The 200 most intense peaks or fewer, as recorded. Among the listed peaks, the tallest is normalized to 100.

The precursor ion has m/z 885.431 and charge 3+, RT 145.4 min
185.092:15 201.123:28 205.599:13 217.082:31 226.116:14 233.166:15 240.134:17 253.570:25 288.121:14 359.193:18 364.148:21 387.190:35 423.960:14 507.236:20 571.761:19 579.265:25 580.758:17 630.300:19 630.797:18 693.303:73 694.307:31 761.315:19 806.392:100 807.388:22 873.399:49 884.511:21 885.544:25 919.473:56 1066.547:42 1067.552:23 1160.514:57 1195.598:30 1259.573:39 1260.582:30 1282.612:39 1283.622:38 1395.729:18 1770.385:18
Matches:
1. VTGEPEM[Oxidation]IGTEVISEFLINSEESK - 0.99
Modifications: oxidation on M7
Calculated mass: 2653.2680 Da
Share of listed intensity explained: 74%
Bond coverage: 12 of 23
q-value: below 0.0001
Protein: Trafficking protein particle complex 8 (Trappc8, A0A286YCX6)
Taxon: Mus musculus
Measured neutral mass: 2653.271 Da
Residues the ladder does not order: V1-T2, G3-E4, P5-I8, G9-E11, S20-K24
What each peak is: 201.12 -> b2, 217.08 -> internal SE, 240.13 -> b3-H2O, 288.12 -> internal TGE, 359.19 -> a4, 364.15 -> internal SEF, 387.19 -> b4, 579.27 -> y5, 693.30 -> y6, 694.31 -> y6 M+1, 806.39 -> y7, 807.39 -> y7 M+1, 873.40 -> b8, 919.47 -> y8, 1066.55 -> y9, 1067.55 -> y9 M+1, 1160.51 -> b11, 1195.60 -> y10, 1259.57 -> b12, 1260.58 -> b12 M+1, 1282.61 -> y11, 1283.62 -> y11 M+1

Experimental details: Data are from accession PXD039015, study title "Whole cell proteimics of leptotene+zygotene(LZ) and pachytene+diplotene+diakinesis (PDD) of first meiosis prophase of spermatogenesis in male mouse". In terms of species, the sample is from Mus musculus. Digestion enzyme: trypsin. Fragmentation was carried out by HCD, with Q Exactive Plus as the instrument.